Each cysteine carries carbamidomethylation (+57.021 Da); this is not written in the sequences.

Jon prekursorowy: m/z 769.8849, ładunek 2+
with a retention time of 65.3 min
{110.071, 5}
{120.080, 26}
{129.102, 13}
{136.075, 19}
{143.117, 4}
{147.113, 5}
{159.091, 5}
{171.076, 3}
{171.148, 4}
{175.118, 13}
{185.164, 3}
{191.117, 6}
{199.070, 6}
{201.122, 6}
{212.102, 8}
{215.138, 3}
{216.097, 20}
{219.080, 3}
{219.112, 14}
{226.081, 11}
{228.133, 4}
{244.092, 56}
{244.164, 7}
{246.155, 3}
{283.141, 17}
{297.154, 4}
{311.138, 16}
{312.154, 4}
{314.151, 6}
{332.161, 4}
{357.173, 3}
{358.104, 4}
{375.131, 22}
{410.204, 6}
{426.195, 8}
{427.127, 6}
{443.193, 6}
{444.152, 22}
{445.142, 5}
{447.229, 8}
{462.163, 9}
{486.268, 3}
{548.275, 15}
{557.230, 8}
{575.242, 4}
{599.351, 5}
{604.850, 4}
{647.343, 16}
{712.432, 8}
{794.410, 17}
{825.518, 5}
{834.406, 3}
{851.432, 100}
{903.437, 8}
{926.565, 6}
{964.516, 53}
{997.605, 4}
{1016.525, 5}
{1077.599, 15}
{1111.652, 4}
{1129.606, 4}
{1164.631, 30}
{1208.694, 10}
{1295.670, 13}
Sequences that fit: {"NEMSLIGFVTSNAR": 0.99}
Chemical formula: C65H107N19O22S | Mass error: -0.4 ppm | Bond coverage: 11 of 13 | Species: Phaeodactylum tricornutum | Neutral mass: 1537.755 Da | Residues whose order the peaks leave open: N1-E2, S11-N12
Fragment annotation: [(120.080, "imm. F"), (175.118, "y1"), (201.122, "internal SL"), (216.097, "a2"), (219.080, "internal MS"), (226.081, "b2-H2O"), (244.092, "b2"), (246.155, "y2"), (314.151, "internal MSL-H2O"), (332.161, "internal MSL"), (358.104, "b3-NH3"), (375.131, "b3"), (444.152, "b4-H2O"), (447.229, "y4"), (462.163, "b4"), (548.275, "y5"), (557.230, "b5-H2O"), (575.242, "b5"), (647.343, "y6"), (794.410, "y7"), (834.406, "y8-NH3"), (851.432, "y8"), (964.516, "y9"), (1077.599, "y10"), (1164.631, "y11"), (1295.670, "y12")]
Further peaks fit a co-eluting peptide: FALPNATILLNQPK, charge 2, m/z 770.45; its peaks: y1 147.113, b2 219.112, y2 244.164, y4 486.268, y5 599.351, y6 712.432, y7 825.518, y8 926.565, y11 1208.694

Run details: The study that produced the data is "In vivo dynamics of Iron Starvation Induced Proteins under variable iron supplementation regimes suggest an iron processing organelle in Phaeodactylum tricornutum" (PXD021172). Taxonomy: Phaeodactylum tricornutum. Conditions of this sample: material: cells. Digestion of the proteins employed trypsin. The measurements were made on Q Exactive Plus.